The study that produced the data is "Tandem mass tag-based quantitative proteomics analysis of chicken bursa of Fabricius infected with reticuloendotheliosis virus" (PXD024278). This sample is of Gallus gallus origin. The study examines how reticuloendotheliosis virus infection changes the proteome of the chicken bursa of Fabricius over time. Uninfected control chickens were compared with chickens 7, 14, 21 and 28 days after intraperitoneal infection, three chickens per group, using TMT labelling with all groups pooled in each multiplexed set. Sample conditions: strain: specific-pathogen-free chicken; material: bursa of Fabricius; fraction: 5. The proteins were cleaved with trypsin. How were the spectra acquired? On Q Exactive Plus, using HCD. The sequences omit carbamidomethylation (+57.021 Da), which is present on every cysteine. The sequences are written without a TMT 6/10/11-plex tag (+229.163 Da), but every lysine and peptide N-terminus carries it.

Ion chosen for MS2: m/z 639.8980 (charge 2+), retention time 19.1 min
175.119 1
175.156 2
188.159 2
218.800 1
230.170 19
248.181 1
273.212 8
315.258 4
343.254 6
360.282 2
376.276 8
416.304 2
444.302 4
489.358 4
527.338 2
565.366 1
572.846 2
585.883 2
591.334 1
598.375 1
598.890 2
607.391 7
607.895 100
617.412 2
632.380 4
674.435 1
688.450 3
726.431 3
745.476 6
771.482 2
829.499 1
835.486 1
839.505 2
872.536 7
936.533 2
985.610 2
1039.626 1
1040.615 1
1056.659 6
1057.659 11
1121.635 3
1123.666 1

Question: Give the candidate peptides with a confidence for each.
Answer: LTM(ox)AQLK
ID confidence: fairly high, 90%
Other candidates: LTM(ox)AQIK [very low, 10%]
Leucine and isoleucine cannot be told apart here.

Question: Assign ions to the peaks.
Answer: 230.170: cleaved tag, 315.258: a1, 343.254: b1, 376.276: y1, 416.304: a2, 444.302: b2, 489.358: y2, 527.338: b3-CH4SO, 591.334: b3, 598.375: b4-CH4SO, 607.895: parent-CH4SO^2, 617.412: y3, 688.450: y4, 726.431: b5-CH4SO, 835.486: y5, 872.536: y6-CH4SO, 936.533: y6

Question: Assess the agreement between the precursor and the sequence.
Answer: The computed m/z is 639.8964; the error is therefore +2.5 ppm.

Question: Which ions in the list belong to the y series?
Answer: y1, y2, y3, y4, y5 and y6.

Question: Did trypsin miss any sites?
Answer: No.

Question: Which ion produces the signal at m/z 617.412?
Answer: m/z 617.412 corresponds to y3, i.e. the last 3 residues (QLK), charge 1+.